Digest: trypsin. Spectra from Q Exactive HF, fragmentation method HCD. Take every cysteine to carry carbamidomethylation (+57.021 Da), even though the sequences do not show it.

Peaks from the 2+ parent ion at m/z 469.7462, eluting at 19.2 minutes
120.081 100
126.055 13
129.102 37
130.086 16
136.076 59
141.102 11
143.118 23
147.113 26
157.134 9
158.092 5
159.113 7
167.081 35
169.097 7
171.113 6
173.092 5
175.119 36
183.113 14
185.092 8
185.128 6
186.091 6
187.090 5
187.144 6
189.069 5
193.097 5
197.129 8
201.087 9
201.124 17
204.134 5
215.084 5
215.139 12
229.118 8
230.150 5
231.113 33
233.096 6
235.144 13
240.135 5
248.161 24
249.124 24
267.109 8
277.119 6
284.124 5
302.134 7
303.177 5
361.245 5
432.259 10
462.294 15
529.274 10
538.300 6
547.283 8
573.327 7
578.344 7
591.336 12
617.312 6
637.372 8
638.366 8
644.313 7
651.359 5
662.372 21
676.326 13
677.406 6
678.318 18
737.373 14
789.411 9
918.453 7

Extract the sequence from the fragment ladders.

The 2+ precursor at m/z 469.7462 corresponds to a neutral mass of 937.478 Da.

The y ions, taken from the C-terminus, build up from water plus a proton (19.018):
y1 147.113: +128.095 = K
y2 248.161: +101.048 = T
y3 361.245: +113.084 = L/I
y4 462.294: +101.049 = T
y5 591.336: +129.042 = E
y6 662.372: +71.036 = A
MH+ - last y ion: 276.11 = possibly E + F

Partial sequence: (276.11 Da)AETLTK. L stands for leucine or isoleucine, which have the same mass.

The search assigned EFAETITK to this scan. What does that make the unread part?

- EF: calculated 276.111, observed 276.11
Calculated mass 937.476 Da; observed 937.478 Da.

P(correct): 0.99
What each peak is: y1 +K = 147.113; y2 +T = 248.161; y3 +I = 361.245; y4 +T = 462.294; y5 +E = 591.336; y6 +A = 662.372; b2 +EF = 277.119; y1-18 = 129.102; y1-17 = 130.086; y2-18 = 230.150; y5-18 = 573.327; a2 = 249.124; int(AET-18) = 284.124; int(AET) = 302.134; Imm-F = 120.081
Apparently also in the isolation window: EMEVELEDERK/3 at m/z 469.56, with y3 = 432.259; y4 = 547.283; y5 = 676.326; y6 = 789.411; y7 = 918.453